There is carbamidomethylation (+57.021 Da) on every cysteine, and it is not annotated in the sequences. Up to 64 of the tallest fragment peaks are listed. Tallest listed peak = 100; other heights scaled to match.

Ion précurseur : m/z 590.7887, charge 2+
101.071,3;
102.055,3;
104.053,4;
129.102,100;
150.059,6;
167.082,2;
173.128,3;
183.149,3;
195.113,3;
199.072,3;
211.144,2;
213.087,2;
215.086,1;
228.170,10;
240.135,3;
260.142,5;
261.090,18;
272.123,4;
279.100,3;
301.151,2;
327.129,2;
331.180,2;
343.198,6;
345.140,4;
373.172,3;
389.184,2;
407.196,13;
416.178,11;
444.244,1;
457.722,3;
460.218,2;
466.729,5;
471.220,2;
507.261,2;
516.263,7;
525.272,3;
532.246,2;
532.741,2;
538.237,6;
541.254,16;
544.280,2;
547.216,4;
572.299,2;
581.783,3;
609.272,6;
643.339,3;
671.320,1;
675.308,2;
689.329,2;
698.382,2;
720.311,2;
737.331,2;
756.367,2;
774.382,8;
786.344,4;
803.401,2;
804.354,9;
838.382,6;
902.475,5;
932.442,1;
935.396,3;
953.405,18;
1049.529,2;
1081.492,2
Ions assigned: y1 (150.06), y2 (279.10), y3 (407.20), y4 (538.24), y5 (609.27), y6 (737.33), y7 (838.38), y8 (953.41), y9 (1081.49), y9(2+) (541.25), b2 (228.17), b3 (343.20), b4 (444.24), b5 (572.30), b6 (643.34), b7 (774.38), b8 (902.48), b9(2+) (516.26), y2-H2O (261.09), y3-H2O (389.18), y6-NH3 (720.31), y8-H2O (935.40), y9-H2O(2+) (532.25), y9-NH3(2+) (532.74), b2-NH3 (211.14), b7-H2O (756.37), b9-H2O(2+) (507.26), prec-H2O(2+) (581.78), MK internal (260.14), TQA internal (301.15), DTQ-H2O internal (327.13), AMK internal (331.18), DTQ internal (345.14), DTQA internal (416.18), AMKE internal (460.22), Q immonium (101.07), E immonium (102.06), M immonium (104.05)
Likeliest peptide: VKDTQAMKEM (prob. 99%)
Modifications: none; Elemental formula: C48H85N13O17S2; Mass error: +0.1 ppm; Matched intensity: 54%; Bond coverage: 9 of 9; Observed mass: 1179.563 Da; Specificity: one end was not made by the enzyme; Order not shown by the fragments: none

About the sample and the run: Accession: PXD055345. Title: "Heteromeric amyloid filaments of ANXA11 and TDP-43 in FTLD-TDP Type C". Organism(s): Homo sapiens. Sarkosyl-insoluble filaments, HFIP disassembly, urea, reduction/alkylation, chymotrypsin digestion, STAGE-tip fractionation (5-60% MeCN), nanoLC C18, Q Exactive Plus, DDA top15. Sample details: material: prefrontal cortex, sarkosyl-insoluble filament extract; clinical group: FTLD-TDP type C; extract: sarkosyl-insoluble, chymotrypsin digest; fraction: 1. Proteolysis was carried out with chymotrypsin. Spectra were recorded on Q Exactive Plus using HCD fragmentation.